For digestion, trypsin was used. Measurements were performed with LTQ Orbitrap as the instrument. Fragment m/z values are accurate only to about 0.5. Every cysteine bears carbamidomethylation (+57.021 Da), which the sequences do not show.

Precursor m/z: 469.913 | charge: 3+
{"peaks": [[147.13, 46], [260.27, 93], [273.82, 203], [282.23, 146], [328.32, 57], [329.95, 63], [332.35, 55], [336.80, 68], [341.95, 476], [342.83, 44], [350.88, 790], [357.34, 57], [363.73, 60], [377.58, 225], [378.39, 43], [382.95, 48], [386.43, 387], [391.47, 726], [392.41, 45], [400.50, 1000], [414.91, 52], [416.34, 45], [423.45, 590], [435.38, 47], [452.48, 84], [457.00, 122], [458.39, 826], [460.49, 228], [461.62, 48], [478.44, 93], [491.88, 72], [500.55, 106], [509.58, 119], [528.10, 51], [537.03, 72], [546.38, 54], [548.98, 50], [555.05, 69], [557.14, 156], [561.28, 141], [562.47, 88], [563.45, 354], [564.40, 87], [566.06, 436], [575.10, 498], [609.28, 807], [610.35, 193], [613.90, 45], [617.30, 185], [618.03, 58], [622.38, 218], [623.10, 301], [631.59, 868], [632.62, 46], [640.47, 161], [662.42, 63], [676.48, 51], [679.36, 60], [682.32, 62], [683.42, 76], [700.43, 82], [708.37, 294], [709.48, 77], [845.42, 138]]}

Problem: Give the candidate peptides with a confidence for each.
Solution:
1. KRYDHVMSMIK (confidence 0.99)

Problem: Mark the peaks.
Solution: y1 at 147.13, y2 at 260.27, b4^2 at 282.23, b5^2 at 350.88, b6^2 at 400.50, y7^2 at 423.45, b8^2 at 509.58, b9^2 at 575.10, y5 at 609.28, y5 13C at 610.35, b10-H2O^2 at 622.38, b10^2 at 631.59, y10^2 at 640.47, b5-H2O at 682.32, b5 at 700.43, y6 at 708.37, y6 13C at 709.48, y7 at 845.42

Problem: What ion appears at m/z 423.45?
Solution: m/z 423.45 is y7^2: the last 7 residues (HVMSMIK), charge 2+.

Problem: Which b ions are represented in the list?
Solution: b4, b5, b6, b8, b9 and b10.